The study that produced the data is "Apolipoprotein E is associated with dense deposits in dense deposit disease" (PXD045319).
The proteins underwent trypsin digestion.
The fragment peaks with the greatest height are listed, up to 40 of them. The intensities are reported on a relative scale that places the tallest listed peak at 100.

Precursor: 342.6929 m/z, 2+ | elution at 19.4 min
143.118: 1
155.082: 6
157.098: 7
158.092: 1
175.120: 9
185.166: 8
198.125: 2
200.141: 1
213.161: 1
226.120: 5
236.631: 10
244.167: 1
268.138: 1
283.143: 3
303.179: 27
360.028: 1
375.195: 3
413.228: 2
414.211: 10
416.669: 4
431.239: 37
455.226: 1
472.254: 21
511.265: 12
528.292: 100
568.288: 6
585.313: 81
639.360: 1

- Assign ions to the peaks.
  175.120 (y1+ +R), 303.179 (y3+ +GA), 431.239 (y4+ +Q), 528.292 (y5+ +P), 585.313 (y6+ +G), 157.098 (b2+ +VG), 158.092 (y1-NH3+), 413.228 (y4-H2O+), 414.211 (y4-NH3+), 511.265 (y5-NH3+), 568.288 (y6-NH3+), 155.082 (int GP), 198.125 (int PQ-CO), 226.120 (int PQ), 283.143 (int GPQ)

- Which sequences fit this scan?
  VGPQGAR, confident